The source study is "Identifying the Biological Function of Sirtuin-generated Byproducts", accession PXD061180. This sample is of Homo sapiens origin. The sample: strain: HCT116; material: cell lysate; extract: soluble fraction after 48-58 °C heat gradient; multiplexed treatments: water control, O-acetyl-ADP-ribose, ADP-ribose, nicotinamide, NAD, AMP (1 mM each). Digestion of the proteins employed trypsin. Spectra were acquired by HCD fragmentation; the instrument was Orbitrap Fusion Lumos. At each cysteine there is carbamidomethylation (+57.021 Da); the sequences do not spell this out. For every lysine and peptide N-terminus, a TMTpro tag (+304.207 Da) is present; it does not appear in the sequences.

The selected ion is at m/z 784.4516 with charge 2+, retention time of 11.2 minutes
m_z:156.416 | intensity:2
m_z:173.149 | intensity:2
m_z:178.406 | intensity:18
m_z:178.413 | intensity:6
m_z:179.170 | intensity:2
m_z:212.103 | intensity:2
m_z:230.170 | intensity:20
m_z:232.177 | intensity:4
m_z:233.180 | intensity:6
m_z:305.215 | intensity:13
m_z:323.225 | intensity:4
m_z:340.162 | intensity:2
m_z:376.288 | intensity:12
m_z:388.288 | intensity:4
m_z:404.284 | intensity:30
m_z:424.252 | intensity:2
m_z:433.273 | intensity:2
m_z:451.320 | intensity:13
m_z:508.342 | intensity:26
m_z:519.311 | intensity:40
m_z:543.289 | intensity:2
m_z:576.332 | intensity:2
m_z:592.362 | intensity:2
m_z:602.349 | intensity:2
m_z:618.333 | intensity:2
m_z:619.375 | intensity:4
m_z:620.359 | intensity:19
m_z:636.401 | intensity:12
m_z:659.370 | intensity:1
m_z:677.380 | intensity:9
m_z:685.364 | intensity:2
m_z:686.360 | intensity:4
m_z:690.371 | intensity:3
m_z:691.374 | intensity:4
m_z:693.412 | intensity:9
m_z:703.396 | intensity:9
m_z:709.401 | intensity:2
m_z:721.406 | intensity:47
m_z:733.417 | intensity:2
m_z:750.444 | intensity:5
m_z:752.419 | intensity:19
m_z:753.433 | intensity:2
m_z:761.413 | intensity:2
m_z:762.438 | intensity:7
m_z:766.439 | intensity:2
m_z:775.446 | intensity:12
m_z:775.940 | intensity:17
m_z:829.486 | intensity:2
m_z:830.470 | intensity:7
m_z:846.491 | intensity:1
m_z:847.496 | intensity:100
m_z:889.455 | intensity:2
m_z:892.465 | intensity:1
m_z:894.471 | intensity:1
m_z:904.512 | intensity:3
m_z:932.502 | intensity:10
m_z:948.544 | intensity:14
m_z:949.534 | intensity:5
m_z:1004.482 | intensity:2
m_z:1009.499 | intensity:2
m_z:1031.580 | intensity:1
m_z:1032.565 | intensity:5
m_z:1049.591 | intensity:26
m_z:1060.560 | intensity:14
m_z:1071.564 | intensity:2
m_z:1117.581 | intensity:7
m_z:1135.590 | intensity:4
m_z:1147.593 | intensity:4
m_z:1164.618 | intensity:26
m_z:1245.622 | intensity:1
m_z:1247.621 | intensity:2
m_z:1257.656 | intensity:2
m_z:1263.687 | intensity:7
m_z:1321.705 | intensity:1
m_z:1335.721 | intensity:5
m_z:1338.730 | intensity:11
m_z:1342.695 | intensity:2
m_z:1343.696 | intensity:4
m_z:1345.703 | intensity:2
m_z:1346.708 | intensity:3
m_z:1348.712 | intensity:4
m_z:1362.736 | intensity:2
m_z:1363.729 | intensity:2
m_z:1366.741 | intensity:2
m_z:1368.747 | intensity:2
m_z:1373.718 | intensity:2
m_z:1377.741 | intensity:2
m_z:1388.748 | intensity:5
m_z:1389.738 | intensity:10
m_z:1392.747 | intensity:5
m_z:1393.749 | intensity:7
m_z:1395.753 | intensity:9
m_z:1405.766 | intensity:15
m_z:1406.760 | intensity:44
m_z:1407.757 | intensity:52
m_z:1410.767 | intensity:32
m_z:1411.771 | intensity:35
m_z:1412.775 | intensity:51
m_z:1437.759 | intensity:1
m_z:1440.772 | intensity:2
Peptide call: VDTTPNQGK (0.99)
Modifications: only the fixed ones | Chemical formula: C55[13C]14H116N14[15N]4O22 | Calculated monoisotopic mass: 1566.8863 Da | Precursor error: +1.5 ppm | Matched intensity: 51% | Bond coverage: 8 of 8 | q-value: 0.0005 | Protein: Ribosome-binding protein 1 (RRBP1, Q9P2E9) | Observed mass: 1566.889 Da | Order not shown by the fragments: none
Ion assignments: 212.103 -> int PN, 305.215 -> intact tag, 340.162 -> int PNQ, 376.288 -> a1, 404.284 -> b1, 424.252 -> y5^2+, 451.320 -> y1, 508.342 -> y2, 519.311 -> b2, 592.362 -> a3, 602.349 -> b3-18, 619.375 -> y3-17, 620.359 -> b3, 636.401 -> y3, 693.412 -> a4, 703.396 -> b4-18, 721.406 -> b4, 733.417 -> y4-17, 750.444 -> y4, 775.446 -> prec-18^2+, 775.940 -> prec-17^2+, 830.470 -> y5-17, 847.496 -> y5, 904.512 -> a6, 932.502 -> b6, 948.544 -> y6, 1031.580 -> y7-18, 1032.565 -> y7-17, 1049.591 -> y7, 1060.560 -> b7, 1117.581 -> b8, 1147.593 -> y8-17, 1164.618 -> y8